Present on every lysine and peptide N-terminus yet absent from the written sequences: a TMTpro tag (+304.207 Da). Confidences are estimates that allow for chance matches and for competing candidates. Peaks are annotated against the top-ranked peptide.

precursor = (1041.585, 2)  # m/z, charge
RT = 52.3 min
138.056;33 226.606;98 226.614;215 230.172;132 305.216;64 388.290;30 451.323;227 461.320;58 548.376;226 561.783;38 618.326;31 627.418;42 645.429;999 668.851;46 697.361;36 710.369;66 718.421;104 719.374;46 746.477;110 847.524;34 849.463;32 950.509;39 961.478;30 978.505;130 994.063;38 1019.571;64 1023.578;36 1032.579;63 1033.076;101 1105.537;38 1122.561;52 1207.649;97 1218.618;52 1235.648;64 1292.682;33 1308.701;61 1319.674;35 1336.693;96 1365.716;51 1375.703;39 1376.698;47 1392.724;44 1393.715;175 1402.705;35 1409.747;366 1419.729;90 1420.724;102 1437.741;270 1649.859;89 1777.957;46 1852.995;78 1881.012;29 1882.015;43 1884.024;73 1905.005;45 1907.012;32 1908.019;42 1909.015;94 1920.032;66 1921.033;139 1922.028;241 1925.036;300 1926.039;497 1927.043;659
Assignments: y(1) at 451.323, y(2) at 548.376, y(3) at 645.429, y(4) at 746.477, y(5) at 847.524, b(1) at 461.320, b(3) at 718.421, b(4) at 849.463, b(5) at 978.505, b(7) at 1122.561, b(7)^2 at 561.783, b(8) at 1235.648, b(8)^2 at 618.326, b(9) at 1336.693, b(9)^2 at 668.851, b(10) at 1437.741, b(10)^2 at 719.374, y(3)-H2O at 627.418, b(5)-NH3 at 961.478, b(7)-NH3 at 1105.537, b(8)-NH3 at 1218.618, b(9)-NH3 at 1319.674, b(10)-H2O at 1419.729, b(10)-NH3 at 1420.724, b(10)-H2O^2 at 710.369, a(5) at 950.509, a(8) at 1207.649, a(9) at 1308.701, a(10) at 1409.747, parent-H2O^2 at 1032.579, parent-NH3^2 at 1033.076, whole tag at 305.216
Interpretation: RQEMESGITTPPK
Confidence: firm
Runners-up: none found
Modifications: only the fixed ones; Chemical formula: C77[13C]14H154N20[15N]4O28S; Calculated monoisotopic mass: 2081.1436 Da; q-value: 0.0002; Source protein: Neurofibromin (Nf1, Q04690); Residues: 2558-2570; Observed mass: 2081.155 Da

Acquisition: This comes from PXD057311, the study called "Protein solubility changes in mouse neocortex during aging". The specimen is from Mus musculus. Sample details: run type: fraction series; material: neocortex; fraction: basic pH fraction 64. Digestion protease: trypsin. Peptides were fragmented with HCD and the spectra were recorded on Orbitrap Exploris 480.